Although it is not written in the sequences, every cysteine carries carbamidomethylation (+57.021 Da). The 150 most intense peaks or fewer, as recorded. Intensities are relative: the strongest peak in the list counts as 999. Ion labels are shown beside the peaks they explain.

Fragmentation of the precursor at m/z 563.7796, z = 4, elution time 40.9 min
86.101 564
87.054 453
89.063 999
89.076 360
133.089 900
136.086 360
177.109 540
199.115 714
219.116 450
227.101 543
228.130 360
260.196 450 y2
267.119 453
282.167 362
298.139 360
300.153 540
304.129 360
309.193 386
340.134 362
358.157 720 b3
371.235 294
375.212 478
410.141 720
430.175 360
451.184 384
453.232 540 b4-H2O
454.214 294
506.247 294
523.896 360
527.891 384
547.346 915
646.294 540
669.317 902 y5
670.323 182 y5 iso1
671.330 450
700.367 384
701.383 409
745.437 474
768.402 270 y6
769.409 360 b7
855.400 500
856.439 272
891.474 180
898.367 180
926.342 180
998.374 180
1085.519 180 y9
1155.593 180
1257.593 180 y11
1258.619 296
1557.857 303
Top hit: EDIIAQVPEATMVSVYMDLK - 90%
PTMs: none
Calculated mass: 2251.1116 Da
Mass error: -9.9 ppm
Matched intensity: 17%
Precursor neutral mass: 2251.089 Da
Order taken from the database: E1-I3, I4-V7, P8-E9, A10-T11, M12-S14, Y16-D18, L19-K20

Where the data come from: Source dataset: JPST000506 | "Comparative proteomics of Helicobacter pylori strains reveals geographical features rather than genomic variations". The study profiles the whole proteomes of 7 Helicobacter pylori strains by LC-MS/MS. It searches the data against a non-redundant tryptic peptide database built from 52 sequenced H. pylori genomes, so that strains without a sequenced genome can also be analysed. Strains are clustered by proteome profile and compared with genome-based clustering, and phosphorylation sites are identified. Digestion of the proteins employed trypsin.